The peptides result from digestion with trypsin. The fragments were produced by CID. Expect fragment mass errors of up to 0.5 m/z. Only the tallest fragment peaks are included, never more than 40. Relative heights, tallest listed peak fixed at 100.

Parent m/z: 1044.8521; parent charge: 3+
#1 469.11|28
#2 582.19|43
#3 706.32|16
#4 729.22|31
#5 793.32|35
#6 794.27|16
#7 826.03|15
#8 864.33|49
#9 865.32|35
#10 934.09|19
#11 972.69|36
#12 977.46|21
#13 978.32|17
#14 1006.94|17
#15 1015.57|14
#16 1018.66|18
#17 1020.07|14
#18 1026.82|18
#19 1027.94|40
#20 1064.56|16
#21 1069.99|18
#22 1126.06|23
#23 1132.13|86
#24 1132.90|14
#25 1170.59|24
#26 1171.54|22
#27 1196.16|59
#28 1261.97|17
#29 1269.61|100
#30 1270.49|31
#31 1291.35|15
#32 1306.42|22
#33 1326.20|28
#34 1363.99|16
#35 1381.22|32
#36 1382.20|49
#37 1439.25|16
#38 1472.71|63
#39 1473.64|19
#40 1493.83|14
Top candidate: SGINPDDLVFHQLDVTDSDSIASLADFIK (90%)
Modified residues: none
Formula: C138H214N34O49
Calculated monoisotopic mass: 3131.5299 Da
Precursor mass error: +1.5 ppm
Share of listed intensity explained: 34%
Backbone bonds with an ion: 11 of 28
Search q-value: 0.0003
Neutral mass: 3131.534 Da
Order not fixed by the main ion series: S1-N4, D6-V15, T16-D17, S18-D19, L24-D26, F27-I28
Assigned peaks:
m/z 706.32: y6
m/z 793.32: y7
m/z 864.33: y8
m/z 977.46: y9
m/z 1064.56: y10
m/z 1381.22: y25^2+
m/z 469.11: b5
m/z 826.03: b15^2+
m/z 934.09: b17^2+
m/z 1170.59: b22^2+
m/z 1363.99: b26^2+
m/z 1493.83: b28^2+
m/z 1126.06: b21-H2O^2+
m/z 1069.99: b20-NH3^2+ or b20-H2O^2+
m/z 1261.97: b24-NH3^2+ or b24-H2O^2+
m/z 1306.42: b12-NH3 or b25^2+
m/z 865.32: y8 M+1